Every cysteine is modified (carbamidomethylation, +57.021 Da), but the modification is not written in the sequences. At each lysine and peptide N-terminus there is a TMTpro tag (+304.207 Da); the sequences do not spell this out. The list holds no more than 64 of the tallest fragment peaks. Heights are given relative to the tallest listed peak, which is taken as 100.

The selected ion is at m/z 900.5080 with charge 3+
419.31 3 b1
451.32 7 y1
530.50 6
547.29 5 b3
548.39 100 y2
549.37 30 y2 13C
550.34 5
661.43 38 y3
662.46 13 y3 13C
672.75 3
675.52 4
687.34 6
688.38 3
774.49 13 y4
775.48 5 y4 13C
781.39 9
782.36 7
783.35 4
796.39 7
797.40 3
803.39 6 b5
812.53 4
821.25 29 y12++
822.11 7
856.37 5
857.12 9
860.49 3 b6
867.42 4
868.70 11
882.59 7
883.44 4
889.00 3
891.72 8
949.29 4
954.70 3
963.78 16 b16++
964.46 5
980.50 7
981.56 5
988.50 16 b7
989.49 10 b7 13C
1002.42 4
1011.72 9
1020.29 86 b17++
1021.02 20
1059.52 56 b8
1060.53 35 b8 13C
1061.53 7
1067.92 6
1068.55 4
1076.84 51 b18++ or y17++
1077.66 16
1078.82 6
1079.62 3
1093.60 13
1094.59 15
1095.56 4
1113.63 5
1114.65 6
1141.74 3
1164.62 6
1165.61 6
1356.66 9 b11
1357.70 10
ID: NAGQQGQAPSLGQQQQILPK (firm)
Intensity explained: 65%; Bonds covered: 11 of 19; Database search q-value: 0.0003; Protein's organism: Homo sapiens; Measured neutral mass: 2698.502 Da; Order taken from the database: A2-G3, P9-L11, G12-Q16

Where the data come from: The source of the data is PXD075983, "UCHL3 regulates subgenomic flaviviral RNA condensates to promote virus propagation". Sample: Homo sapiens. Experimental condition: strain: HEK293; material: streptavidin pulldown of cell lysate; extract: biotinylated proteins (BASU proximity labelling, streptavidin enrichment); mixed conditions: ZIKV sfRNA-BoxB or control RNA motif, Zika virus or mock infection. Proteolysis was carried out with trypsin. Run on Q Exactive HF, fragmented with CID. Fragment tolerance: 0.5 m/z.